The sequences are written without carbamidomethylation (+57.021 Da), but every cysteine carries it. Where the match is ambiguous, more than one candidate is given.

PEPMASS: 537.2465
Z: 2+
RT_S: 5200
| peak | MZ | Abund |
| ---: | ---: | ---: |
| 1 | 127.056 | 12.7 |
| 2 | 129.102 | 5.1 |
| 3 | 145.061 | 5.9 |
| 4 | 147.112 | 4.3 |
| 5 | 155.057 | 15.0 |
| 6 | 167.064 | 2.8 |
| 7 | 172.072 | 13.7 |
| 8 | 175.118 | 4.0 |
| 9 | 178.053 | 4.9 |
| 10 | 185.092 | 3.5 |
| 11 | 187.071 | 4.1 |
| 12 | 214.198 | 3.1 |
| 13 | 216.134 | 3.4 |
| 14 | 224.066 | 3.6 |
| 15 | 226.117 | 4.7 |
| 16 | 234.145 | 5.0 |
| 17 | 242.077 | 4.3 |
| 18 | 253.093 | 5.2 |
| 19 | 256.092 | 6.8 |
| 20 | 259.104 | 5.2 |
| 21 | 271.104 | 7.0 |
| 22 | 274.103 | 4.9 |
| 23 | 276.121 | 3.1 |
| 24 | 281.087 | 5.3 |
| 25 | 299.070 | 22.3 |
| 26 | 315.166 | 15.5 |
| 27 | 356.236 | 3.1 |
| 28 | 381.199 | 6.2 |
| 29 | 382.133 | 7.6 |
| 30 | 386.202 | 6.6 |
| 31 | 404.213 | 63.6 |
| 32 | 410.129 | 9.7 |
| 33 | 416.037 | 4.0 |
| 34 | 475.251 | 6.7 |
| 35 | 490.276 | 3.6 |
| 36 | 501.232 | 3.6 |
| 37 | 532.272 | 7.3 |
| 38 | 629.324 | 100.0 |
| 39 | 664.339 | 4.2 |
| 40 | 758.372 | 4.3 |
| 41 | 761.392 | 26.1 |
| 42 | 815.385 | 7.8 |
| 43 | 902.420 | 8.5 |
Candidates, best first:
- GNSGEPGAP[Oxidation]GSK (prob. 75%)
- other (prob. 25%)
Neutral mass: 1072.478 Da
Ion assignments: 129.102 y1-H2O | 145.061 internal SG | 147.112 y1 | 172.072 b2 | 185.092 internal AP[Oxidation] | 187.071 internal GE | 216.134 y2-H2O | 226.117 internal PGA | 234.145 y2 | 242.077 b3-NH3 | 256.092 internal SGE-H2O | 259.104 b3 | 274.103 internal SGE | 315.166 y7^2 | 386.202 y4-H2O | 404.213 y4 | 475.251 y5 | 532.272 y6 | 629.324 y7 | 758.372 y8 | 815.385 y9 | 902.420 y10

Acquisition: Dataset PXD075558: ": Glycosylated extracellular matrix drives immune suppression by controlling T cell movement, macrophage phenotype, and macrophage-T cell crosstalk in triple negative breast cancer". Taxon: Homo sapiens. Protein digestion was performed with trypsin. The instrument was Q Exactive.